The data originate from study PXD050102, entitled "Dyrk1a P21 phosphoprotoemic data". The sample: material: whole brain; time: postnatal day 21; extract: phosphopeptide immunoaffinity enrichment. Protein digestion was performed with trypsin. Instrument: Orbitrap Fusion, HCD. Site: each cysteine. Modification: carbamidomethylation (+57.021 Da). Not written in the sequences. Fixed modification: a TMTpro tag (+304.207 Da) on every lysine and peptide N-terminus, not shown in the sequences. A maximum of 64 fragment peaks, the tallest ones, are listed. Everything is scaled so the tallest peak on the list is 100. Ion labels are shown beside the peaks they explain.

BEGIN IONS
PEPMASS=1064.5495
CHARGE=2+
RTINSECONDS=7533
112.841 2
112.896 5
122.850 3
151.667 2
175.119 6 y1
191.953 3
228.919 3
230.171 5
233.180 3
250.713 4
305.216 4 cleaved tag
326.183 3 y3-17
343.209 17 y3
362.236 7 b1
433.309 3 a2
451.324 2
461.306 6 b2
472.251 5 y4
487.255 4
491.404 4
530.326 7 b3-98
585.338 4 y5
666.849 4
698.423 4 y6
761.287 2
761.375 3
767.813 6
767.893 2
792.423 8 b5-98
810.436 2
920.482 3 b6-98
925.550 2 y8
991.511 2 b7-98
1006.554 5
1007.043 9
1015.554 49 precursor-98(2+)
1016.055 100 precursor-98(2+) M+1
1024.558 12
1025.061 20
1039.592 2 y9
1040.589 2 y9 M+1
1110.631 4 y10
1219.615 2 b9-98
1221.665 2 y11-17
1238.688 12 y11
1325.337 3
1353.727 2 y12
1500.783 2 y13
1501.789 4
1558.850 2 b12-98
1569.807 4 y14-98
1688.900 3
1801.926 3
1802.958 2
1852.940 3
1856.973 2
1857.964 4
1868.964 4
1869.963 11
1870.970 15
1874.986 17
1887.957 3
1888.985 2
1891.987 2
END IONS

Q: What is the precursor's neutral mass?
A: Taking the proton mass 1.00728 off the m/z and then multiplying by 2 gives 2127.084 Da.

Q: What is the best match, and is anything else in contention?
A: GVS(ph)FDQANNLLIEPAR [very strong]

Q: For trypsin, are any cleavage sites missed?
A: Zero.

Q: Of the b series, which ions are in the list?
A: b1 and b2.